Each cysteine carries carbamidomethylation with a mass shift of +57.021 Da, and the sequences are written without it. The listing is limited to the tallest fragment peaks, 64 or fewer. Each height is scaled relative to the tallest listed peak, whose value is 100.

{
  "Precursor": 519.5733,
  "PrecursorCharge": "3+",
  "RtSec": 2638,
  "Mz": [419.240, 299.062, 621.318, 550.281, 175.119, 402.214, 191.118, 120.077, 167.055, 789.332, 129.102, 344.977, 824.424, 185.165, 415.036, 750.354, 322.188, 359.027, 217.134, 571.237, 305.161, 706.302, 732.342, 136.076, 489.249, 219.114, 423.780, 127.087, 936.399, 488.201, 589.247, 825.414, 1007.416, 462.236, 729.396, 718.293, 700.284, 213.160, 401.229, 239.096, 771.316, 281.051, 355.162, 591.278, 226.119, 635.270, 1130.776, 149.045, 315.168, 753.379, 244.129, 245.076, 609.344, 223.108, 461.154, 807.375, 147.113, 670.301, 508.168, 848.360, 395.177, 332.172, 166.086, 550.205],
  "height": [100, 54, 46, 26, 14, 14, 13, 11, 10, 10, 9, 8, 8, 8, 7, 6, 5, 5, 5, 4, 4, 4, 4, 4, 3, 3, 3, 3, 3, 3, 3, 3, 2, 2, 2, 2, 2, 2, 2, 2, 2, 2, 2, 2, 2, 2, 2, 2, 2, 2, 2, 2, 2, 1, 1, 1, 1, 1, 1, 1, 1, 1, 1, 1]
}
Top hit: AFKDEDTQ[Deamidated]AMPFR (99%)
Monoisotopic mass: 1555.6977 Da
Precursor error: +0.2 ppm
Intensity explained: 58%
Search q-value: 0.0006
Protein: Ovalbumin (SERPINB14, P01012)
Observed mass: 1555.698 Da
Residues whose order the peaks leave open: A1-F2, K3-D4
Assignments: 175.119 -> y1 | 322.188 -> y2 | 419.240 -> y3 | 550.281 -> y4 | 621.318 -> y5 | 750.354 -> y6 | 219.114 -> b2 | 462.236 -> b4 | 591.278 -> b5 | 706.302 -> b6 | 936.399 -> b8 | 305.161 -> y2-NH3 | 401.229 -> y3-H2O | 402.214 -> y3-NH3 | 223.108 -> b4-NH3 2+ | 789.332 -> b7-H2O | 395.177 -> b7-H2O 2+ | 191.118 -> a2 | 244.129 -> int KD | 245.076 -> int DE | 461.154 -> int DEDT | 488.201 -> int KDED

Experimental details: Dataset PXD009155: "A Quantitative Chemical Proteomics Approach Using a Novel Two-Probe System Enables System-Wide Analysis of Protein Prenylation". Organisms in this study: Homo sapiens and Mus musculus. Proteins were proteolysed with trypsin. Recorded on Q Exactive.